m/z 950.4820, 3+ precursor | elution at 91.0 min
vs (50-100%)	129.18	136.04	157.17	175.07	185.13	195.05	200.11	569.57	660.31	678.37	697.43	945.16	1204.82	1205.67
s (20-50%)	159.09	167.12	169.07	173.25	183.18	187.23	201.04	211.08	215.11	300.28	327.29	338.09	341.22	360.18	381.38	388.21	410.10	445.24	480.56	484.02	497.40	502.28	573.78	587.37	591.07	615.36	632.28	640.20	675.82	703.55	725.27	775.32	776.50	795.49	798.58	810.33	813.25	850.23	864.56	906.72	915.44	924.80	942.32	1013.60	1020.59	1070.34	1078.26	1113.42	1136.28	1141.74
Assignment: HGWTVTLLDETTSDLGGYKDATLSIR, probability 0.90
Chemical formula: C125H197N33O43; Theoretical neutral mass: 2848.4243 Da; Precursor error: -0.0 ppm; Cleavages seen: 5 of 25; Observed mass: 2848.424 Da; Order not shown by the fragments: H1-G2, W3-L7, L8-K19, A21-I25
Peaks accounted for:
136.04 immonium Y
195.05 b2
175.07 y1
660.31 y6
159.09 immonium W
795.49 b7
167.12 a2
775.32 y7

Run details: Sample source (organism): Mycolicibacterium smegmatis. Recorded for this sample: material: whole cells; medium: Middlebrook 7H9; time: mid-exponential phase (OD600 0.8); genotype: nagA deletion mutant. Peptides were generated by digestion with trypsin. Acquisition instrument: Orbitrap Fusion. MS2 resolution: low (0.5 m/z tolerance).